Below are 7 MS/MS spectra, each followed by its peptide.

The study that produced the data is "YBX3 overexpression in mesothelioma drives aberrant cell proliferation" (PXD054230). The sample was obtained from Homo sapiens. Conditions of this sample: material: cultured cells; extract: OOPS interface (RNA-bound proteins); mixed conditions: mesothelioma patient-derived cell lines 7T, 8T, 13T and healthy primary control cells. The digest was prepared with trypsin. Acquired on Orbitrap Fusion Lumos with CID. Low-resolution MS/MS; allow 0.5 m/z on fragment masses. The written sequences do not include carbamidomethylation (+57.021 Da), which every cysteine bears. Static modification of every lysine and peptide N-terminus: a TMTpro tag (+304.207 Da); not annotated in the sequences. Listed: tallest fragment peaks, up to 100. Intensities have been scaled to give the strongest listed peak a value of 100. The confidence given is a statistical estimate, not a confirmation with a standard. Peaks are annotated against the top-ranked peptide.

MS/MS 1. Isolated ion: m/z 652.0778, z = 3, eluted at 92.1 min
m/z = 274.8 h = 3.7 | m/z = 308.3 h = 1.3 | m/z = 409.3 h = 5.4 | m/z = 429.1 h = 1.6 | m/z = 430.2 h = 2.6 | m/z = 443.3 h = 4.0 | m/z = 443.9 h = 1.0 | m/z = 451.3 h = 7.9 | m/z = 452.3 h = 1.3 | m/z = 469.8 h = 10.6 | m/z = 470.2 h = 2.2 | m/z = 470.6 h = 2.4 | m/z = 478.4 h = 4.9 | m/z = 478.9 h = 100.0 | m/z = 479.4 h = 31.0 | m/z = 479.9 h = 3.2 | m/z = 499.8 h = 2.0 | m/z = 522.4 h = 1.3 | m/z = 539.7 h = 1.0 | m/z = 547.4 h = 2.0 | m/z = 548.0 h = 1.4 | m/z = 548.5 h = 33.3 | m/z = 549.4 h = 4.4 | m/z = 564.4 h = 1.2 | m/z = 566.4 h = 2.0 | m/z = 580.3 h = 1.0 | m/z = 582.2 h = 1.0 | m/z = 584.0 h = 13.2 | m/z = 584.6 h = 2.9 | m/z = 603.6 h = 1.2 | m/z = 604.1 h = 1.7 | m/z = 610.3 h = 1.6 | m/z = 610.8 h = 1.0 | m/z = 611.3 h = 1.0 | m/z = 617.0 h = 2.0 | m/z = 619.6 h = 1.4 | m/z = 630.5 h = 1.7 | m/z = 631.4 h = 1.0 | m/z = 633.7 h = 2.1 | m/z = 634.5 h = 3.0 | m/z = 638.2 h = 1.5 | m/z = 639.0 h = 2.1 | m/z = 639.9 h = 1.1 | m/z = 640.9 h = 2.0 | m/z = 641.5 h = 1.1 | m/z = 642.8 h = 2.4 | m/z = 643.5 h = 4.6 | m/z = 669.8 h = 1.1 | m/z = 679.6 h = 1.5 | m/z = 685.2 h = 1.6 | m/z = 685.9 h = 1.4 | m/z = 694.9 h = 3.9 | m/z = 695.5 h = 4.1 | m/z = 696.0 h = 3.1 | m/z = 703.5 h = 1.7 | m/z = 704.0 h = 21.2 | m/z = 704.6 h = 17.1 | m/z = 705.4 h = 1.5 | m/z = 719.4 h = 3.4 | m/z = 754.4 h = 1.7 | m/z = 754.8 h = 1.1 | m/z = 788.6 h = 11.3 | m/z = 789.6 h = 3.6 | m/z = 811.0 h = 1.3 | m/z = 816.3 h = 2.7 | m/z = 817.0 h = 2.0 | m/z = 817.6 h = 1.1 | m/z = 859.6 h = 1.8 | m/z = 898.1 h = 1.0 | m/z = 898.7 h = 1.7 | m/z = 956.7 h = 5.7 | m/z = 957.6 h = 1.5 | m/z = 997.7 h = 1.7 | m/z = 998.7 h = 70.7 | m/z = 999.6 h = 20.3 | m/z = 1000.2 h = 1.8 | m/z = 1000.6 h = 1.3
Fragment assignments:
274.8  y2++
451.3  y1
452.3  y1 isotope
469.8  y6-H2O++
478.9  y6++
499.8  b6++
548.5  y2 or b7++
584.0  y8++
704.0  b10++
788.6  b4
789.6  b4 isotope
956.7  y6
957.6  y6 isotope
998.7  b6
999.6  b6 isotope
Peptide call: IQLEPLPPLTPK (confidence 0.99)
Cleavages seen: 4 of 11
Protein's organism: Homo sapiens
Residues whose order the peaks leave open: I1-E4, P5-L6, P7-T10

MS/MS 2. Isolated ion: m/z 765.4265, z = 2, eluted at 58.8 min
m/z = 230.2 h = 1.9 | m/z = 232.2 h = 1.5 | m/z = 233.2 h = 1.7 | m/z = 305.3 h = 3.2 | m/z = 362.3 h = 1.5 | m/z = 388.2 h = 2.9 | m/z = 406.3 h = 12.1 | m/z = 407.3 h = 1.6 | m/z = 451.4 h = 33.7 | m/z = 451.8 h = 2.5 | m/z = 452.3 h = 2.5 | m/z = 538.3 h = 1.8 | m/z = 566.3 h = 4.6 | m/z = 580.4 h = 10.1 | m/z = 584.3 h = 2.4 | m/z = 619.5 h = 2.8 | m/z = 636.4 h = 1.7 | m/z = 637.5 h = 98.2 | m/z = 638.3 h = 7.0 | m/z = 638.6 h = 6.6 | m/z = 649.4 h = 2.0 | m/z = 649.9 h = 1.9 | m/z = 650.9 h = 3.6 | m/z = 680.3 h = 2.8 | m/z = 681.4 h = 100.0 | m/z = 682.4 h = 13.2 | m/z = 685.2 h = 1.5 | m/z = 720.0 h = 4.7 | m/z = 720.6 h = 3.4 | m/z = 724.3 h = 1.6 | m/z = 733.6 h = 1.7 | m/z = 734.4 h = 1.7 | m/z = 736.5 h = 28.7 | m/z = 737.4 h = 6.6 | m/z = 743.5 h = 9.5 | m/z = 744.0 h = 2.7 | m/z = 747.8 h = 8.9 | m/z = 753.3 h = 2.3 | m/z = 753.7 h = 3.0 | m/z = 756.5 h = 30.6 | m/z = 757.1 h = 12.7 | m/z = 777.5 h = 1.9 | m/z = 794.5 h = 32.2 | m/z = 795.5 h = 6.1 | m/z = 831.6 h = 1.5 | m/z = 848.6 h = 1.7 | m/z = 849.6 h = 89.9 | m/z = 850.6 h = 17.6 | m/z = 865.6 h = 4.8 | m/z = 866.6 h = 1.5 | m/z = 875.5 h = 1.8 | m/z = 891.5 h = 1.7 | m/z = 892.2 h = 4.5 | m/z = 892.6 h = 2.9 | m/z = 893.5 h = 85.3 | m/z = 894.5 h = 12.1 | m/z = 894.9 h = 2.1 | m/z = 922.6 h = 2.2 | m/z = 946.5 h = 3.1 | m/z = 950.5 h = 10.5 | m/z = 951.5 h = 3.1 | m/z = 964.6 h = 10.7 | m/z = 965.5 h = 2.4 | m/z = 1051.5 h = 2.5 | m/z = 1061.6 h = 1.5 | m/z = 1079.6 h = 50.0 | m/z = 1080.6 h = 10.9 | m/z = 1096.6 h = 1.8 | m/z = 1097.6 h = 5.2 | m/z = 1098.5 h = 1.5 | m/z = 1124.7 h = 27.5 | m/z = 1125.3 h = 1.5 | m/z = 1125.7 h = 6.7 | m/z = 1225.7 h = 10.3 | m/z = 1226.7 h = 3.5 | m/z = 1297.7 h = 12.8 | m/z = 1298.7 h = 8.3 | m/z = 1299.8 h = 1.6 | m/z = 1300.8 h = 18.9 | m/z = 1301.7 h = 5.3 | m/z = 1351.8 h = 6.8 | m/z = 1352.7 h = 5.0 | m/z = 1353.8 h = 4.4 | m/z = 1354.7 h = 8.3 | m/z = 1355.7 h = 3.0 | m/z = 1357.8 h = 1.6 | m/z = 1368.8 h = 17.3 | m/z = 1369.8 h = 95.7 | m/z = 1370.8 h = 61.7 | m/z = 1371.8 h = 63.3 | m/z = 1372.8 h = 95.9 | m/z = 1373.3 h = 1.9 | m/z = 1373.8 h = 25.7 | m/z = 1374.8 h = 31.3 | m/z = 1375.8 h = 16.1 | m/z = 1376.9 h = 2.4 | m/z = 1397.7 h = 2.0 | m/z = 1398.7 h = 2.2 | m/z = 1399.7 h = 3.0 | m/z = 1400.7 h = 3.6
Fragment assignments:
406.3  b1
407.3  b1 isotope
451.4  y1
566.3  b2
580.4  y2
619.5  y3-H2O
637.5  y3
638.3  y3 isotope
681.4  b3
682.4  b3 isotope
736.5  y4
737.4  y4 isotope
756.5  precursor-H2O++
794.5  b4
795.5  b4 isotope
849.6  y5
850.6  y5 isotope
865.6  a5
893.5  b5
894.5  b5 isotope
922.6  a6
946.5  y6-H2O
950.5  b6
951.5  b6 isotope
964.6  y6
965.5  y6 isotope
1061.6  b7-H2O
1079.6  b7
1080.6  b7 isotope
1124.7  y7
Peptide call: TCDLVGEK (confidence 0.99)
Cleavages seen: 7 of 7
Protein's organism: Homo sapiens
Residues whose order the peaks leave open: none

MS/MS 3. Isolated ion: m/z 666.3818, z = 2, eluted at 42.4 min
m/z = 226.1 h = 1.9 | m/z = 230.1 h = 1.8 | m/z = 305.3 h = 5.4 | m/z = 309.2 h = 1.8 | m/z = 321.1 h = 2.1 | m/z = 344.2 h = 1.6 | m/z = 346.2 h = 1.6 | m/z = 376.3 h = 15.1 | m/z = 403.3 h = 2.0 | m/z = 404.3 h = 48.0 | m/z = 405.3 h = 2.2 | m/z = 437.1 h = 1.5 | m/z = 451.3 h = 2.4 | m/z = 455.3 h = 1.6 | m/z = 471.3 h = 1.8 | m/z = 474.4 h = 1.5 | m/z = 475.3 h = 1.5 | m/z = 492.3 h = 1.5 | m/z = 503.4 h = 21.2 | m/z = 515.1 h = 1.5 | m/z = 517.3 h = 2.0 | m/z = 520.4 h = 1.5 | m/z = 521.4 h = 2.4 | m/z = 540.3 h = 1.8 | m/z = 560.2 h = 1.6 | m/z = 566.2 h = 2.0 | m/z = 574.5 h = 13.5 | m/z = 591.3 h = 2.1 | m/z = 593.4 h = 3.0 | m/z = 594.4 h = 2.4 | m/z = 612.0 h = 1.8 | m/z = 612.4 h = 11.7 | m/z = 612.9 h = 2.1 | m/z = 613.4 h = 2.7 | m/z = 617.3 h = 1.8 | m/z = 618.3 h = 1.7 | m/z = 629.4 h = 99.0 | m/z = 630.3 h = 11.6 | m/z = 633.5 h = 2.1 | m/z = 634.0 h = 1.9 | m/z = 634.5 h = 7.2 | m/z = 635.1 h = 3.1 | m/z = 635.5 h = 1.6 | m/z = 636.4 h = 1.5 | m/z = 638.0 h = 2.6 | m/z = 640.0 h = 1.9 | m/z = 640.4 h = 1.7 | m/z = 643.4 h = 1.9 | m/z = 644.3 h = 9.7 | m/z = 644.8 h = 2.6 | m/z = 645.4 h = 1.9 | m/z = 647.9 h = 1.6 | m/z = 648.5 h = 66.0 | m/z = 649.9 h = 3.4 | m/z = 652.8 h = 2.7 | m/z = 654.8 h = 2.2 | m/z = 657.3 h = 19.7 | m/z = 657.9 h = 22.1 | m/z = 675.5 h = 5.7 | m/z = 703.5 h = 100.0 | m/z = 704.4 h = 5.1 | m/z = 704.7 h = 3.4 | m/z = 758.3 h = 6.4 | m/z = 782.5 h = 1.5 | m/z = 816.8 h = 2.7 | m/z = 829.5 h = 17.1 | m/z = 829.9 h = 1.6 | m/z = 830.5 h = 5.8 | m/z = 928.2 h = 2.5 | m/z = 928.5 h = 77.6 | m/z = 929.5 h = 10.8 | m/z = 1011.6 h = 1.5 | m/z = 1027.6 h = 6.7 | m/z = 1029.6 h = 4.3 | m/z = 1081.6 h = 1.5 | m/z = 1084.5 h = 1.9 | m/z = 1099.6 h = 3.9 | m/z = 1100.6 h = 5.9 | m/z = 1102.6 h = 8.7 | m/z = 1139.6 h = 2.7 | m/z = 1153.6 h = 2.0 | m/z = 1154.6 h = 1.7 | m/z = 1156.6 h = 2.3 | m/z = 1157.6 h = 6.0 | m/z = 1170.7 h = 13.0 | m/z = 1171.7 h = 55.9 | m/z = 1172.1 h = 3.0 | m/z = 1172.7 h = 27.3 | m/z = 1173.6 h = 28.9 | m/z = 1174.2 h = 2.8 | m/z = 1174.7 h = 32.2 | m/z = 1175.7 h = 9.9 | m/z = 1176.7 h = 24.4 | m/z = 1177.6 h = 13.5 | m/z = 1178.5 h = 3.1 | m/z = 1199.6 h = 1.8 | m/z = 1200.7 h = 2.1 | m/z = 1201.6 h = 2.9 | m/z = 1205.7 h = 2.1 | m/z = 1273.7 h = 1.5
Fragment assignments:
376.3  a1
404.3  y3 or b1
503.4  b2
574.5  b3
612.4  y5-NH3
629.4  y5
630.3  y5 isotope
657.3  precursor-H2O++
675.5  a4
703.5  b4
704.4  b4 isotope
829.5  y7
928.5  y8
929.5  y8 isotope
1029.6  b7
1139.6  b8-H2O
1157.6  b8
Peptide call: VVAEPQTQR (confidence 0.99)
Cleavages seen: 6 of 8
Protein's organism: Homo sapiens
Residues whose order the peaks leave open: P5-T7

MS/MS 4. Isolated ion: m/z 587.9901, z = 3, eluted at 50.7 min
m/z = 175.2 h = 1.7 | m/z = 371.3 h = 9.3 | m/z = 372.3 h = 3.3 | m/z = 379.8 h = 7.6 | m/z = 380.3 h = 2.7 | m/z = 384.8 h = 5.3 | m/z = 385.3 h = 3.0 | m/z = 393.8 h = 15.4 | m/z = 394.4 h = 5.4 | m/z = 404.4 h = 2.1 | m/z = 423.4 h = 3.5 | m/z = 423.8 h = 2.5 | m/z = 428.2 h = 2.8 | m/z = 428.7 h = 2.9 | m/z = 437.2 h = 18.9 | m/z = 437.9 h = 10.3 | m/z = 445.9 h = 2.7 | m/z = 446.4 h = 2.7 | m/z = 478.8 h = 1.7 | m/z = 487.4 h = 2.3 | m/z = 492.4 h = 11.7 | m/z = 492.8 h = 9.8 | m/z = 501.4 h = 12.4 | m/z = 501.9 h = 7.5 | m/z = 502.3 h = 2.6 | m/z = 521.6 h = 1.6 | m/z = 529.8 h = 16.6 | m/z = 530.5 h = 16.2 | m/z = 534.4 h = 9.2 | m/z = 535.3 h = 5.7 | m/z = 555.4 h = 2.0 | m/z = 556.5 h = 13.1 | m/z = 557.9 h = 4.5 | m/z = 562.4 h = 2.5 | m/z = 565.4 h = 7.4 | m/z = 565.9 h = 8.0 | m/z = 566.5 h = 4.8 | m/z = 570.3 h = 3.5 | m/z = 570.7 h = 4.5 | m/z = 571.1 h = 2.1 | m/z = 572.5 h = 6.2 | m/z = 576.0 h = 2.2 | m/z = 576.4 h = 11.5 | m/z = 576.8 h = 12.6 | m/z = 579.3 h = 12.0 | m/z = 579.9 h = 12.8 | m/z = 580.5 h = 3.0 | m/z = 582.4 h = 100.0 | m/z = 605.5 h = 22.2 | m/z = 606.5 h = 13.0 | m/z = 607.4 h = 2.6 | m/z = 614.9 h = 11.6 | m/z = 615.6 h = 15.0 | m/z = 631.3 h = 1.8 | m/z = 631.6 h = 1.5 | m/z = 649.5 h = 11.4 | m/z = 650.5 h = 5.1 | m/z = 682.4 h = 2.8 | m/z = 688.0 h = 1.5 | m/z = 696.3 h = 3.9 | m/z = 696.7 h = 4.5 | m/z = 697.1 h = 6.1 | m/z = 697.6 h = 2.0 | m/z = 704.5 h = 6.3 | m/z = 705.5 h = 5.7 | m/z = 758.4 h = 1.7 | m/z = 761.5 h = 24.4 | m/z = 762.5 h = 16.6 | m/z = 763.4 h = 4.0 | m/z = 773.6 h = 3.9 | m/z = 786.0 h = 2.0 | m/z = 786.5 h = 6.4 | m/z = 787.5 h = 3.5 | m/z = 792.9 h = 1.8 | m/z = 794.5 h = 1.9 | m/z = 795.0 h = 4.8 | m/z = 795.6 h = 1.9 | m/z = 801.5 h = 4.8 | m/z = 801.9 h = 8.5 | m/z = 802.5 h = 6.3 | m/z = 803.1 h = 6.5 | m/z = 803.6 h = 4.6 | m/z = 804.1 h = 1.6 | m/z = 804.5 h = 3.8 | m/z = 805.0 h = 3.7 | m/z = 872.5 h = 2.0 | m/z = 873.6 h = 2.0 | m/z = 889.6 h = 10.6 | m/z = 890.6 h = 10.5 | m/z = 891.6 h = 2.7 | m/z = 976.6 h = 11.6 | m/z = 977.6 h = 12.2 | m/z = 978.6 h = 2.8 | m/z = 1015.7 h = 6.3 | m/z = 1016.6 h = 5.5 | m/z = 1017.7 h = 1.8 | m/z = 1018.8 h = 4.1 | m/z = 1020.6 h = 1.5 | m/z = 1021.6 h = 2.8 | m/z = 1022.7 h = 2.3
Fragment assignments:
371.3  y3
372.3  y3 isotope
393.8  b5++
487.4  b2-H2O
492.4  b7-H2O++
501.4  b7++
529.8  b8++
534.4  y4
562.4  b3
579.3  b9++
582.4  precursor-H2O+++
605.5  y5
614.9  b10++
649.5  b4
650.5  b4 isotope
704.5  y6
761.5  y7
786.5  b5
787.5  b5 isotope
889.6  y8
976.6  y9
Peptide call: LSGSHSQGVAYPVR (confidence 0.99)
Cleavages seen: 9 of 13
Protein's organism: Homo sapiens
Residues whose order the peaks leave open: L1-G3, P12-R14

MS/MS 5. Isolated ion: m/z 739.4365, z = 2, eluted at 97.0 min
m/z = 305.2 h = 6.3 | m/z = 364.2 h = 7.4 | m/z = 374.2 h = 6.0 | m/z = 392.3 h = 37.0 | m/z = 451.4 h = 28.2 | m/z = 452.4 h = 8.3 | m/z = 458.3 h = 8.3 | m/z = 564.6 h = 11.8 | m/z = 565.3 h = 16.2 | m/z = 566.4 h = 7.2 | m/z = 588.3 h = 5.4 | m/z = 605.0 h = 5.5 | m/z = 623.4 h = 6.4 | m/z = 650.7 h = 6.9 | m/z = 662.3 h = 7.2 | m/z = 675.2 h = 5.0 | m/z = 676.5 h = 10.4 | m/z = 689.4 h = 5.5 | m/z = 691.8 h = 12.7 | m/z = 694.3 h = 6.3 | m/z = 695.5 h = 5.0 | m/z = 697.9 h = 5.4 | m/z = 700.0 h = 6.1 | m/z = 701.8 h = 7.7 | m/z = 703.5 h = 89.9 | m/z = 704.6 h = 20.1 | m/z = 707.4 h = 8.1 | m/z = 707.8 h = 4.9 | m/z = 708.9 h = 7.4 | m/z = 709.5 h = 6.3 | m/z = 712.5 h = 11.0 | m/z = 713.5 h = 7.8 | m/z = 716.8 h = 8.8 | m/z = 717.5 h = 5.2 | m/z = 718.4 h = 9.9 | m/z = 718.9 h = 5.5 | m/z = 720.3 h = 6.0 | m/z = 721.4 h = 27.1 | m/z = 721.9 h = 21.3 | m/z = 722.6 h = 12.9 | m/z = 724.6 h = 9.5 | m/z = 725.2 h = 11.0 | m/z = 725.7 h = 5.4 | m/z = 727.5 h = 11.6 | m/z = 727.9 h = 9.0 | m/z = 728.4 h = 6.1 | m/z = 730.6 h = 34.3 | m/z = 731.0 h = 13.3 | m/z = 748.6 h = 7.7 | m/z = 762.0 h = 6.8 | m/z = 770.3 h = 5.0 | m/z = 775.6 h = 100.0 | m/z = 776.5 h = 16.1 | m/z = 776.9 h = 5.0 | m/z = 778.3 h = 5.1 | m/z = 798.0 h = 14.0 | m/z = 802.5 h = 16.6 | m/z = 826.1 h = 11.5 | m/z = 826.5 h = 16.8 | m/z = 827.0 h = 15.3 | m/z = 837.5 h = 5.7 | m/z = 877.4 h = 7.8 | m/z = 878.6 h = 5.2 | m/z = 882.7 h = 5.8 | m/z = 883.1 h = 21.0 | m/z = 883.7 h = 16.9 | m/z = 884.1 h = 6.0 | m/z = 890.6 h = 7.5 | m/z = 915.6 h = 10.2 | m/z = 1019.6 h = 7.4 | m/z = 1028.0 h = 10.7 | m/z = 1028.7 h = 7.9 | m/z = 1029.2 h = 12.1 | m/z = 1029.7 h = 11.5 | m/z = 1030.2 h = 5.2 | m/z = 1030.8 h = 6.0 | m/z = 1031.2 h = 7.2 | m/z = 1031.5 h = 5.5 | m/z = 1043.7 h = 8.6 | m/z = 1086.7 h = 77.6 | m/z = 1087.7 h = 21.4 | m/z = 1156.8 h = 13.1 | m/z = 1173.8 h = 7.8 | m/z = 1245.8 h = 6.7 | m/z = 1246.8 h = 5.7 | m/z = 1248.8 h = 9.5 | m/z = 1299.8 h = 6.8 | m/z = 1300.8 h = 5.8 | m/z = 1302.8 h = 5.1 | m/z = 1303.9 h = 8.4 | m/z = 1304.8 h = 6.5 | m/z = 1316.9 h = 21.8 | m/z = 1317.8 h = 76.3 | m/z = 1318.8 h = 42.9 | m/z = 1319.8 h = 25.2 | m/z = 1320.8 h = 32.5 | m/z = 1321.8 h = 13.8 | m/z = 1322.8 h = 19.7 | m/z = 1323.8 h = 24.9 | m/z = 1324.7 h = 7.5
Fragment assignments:
305.2  y2-NH3
392.3  b1
676.5  y5
703.5  b4
704.6  b4 isotope
730.6  precursor-H2O++
775.6  y6
776.5  y6 isotope
802.5  b5
890.6  y7
915.6  b6
1043.7  b7
1086.7  y9
1087.7  y9 isotope
1156.8  b8
1303.9  b9
1304.8  b9 isotope
Peptide call: SPVDVLQIFR (confidence 0.99)
Cleavages seen: 8 of 9
Protein's organism: Homo sapiens
Residues whose order the peaks leave open: P2-V3

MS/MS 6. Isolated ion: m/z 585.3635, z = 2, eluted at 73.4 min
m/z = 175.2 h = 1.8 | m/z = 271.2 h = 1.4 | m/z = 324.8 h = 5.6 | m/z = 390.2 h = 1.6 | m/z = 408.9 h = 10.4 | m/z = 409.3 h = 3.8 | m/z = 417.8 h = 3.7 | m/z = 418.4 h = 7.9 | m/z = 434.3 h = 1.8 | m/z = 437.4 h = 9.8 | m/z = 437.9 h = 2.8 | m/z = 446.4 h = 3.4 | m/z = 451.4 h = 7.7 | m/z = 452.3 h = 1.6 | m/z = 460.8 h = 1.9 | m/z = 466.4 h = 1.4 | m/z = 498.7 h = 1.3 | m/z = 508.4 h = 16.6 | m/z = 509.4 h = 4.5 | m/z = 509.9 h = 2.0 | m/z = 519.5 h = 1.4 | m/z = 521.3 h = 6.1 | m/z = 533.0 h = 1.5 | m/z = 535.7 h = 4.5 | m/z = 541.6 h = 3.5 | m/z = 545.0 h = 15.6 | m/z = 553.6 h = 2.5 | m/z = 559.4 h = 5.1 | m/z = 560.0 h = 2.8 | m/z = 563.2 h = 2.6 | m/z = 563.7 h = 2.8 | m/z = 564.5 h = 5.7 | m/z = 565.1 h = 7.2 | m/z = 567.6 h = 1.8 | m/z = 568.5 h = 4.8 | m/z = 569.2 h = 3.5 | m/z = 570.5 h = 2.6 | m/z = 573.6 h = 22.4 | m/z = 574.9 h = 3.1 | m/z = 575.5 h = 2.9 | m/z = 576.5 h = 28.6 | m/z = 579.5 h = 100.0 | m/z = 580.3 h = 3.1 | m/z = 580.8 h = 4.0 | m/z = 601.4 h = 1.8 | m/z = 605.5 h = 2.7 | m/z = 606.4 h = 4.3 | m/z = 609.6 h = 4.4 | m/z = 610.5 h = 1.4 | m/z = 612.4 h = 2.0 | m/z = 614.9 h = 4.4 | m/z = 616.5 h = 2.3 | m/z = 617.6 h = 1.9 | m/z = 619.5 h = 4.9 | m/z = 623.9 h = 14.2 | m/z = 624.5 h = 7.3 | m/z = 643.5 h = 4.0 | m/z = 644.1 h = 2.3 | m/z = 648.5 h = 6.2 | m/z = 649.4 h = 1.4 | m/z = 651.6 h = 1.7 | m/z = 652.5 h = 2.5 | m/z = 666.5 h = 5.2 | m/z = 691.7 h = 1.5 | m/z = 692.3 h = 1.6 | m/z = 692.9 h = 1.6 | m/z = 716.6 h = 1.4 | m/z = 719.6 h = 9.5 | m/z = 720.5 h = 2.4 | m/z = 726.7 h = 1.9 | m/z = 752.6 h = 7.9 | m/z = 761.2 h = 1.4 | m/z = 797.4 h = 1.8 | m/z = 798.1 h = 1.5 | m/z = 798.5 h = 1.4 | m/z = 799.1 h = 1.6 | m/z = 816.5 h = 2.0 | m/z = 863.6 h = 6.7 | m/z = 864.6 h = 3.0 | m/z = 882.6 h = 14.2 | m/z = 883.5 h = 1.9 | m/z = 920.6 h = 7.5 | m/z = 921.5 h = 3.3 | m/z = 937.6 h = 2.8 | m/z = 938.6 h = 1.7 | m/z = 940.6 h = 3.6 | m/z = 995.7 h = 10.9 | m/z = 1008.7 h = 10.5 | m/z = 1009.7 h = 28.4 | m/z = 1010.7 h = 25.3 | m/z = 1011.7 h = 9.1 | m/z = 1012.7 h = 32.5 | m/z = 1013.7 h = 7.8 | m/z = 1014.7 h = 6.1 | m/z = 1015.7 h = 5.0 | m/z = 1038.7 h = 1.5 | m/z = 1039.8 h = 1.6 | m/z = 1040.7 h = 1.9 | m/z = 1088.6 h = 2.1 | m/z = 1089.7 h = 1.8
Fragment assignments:
418.4  b1
451.4  y3
452.3  y3 isotope
564.5  y4
576.5  precursor-H2O++
606.4  b3
719.6  b4
720.5  b4 isotope
752.6  y6
882.6  b5
883.5  b5 isotope
995.7  b6
Peptide call: LTSLYLR (confidence 0.90)
Cleavages seen: 5 of 6
Residues whose order the peaks leave open: T2-S3

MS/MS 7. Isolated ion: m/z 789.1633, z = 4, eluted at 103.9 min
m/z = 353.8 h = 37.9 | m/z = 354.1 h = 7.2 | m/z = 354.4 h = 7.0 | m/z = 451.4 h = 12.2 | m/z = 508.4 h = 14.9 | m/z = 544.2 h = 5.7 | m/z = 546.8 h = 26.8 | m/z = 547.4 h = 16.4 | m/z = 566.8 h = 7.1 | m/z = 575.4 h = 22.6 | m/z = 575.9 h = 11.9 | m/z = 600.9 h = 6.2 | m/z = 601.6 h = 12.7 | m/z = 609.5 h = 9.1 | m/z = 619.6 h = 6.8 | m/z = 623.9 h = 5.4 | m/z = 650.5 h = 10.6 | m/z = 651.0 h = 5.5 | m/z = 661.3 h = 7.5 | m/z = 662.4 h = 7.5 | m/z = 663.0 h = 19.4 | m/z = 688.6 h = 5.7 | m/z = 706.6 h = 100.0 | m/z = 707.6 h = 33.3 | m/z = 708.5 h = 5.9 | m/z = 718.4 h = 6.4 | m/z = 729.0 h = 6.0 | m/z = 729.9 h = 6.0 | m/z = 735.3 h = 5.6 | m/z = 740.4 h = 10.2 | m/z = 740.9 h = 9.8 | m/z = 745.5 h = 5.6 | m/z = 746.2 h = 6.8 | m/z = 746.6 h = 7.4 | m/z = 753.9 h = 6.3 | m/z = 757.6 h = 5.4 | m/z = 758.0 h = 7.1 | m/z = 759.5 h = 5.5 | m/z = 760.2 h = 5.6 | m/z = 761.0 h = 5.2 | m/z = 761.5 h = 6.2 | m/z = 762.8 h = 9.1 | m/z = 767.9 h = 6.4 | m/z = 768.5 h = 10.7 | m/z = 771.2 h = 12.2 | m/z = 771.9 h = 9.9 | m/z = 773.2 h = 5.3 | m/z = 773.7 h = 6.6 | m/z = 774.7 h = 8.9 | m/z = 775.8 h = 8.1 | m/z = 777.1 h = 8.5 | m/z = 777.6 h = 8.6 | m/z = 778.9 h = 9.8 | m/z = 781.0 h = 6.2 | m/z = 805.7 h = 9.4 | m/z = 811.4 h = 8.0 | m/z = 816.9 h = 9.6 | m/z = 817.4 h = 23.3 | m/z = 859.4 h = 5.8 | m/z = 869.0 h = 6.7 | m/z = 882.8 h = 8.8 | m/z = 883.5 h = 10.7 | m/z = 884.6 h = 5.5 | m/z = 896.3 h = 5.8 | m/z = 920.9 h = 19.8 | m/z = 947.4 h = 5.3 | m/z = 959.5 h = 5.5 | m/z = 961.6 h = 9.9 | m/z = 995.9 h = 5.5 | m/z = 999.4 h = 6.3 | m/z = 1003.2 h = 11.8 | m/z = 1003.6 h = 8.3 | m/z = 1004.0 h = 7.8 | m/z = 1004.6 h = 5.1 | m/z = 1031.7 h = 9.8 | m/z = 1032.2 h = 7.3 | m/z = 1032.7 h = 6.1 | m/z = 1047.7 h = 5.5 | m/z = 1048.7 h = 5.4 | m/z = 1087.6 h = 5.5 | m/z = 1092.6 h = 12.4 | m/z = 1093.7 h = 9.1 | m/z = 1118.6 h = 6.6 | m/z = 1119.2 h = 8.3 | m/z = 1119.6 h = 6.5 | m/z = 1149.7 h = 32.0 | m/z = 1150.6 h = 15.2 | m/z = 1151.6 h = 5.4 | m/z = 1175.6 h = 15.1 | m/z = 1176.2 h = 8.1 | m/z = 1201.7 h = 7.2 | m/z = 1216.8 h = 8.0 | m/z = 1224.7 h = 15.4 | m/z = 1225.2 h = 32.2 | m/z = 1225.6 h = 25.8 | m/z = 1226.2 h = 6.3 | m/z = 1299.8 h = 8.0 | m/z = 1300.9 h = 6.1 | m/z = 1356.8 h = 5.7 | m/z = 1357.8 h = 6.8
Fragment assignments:
353.8  y4++
451.4  y1
508.4  y2
547.4  b3
609.5  y3
661.3  b4
706.6  y4
707.6  y4 isotope
777.1  b13-H2O++
805.7  y5
961.6  b6
1003.2  y16++
1031.7  y17++
1047.7  y7-H2O
1092.6  b7
1093.7  b7 isotope
1149.7  b8
1150.6  b8 isotope
1224.7  b20++
Peptide call: GQGNWNMGPPGGLQEFNFIVPTGK (confidence 0.90)
Cleavages seen: 10 of 23
Protein's organism: Homo sapiens
Residues whose order the peaks leave open: G1-G3, W5-N6, P9-I19